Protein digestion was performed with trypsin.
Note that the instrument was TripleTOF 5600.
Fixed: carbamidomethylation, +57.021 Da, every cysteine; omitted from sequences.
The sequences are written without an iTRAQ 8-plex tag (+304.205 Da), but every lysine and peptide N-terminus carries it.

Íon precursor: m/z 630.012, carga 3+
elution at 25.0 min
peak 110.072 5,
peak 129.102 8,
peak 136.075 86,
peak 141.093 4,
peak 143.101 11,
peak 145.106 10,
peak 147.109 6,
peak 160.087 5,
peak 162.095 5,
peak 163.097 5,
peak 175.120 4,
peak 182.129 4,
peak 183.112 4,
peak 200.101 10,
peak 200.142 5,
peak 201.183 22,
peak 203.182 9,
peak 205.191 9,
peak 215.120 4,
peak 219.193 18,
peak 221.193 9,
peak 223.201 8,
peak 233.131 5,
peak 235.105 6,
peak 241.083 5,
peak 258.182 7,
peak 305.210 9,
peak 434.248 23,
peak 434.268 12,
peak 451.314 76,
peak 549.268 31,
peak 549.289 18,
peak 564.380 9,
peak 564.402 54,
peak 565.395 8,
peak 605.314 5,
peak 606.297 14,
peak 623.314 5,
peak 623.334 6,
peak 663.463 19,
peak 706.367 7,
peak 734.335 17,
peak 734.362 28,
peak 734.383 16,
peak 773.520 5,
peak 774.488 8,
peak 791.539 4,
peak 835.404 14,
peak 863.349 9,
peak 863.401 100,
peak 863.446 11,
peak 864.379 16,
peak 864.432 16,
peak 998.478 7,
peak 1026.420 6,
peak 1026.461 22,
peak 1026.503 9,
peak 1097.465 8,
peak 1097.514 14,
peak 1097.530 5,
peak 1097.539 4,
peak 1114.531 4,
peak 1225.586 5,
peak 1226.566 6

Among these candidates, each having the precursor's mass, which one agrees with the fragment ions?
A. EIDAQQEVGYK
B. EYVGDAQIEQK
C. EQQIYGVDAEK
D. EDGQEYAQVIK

Selected: D, EDGQEYAQVIK.

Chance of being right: 0.99
Fragment assignments: Imm-Y 136.08; internal AQ 200.10; internal YA 235.11; tag ion 305.21; b1 434.25; y1 451.31; b2 549.29; y2 564.40; b3 606.30; y3 663.46; a4 706.37; b4 734.36; y4-H2O 773.52; y4-NH3 774.49; y4 791.54; a5 835.40; b5 863.40; a6 998.48; b6 1026.46; b7 1097.51; b8 1225.59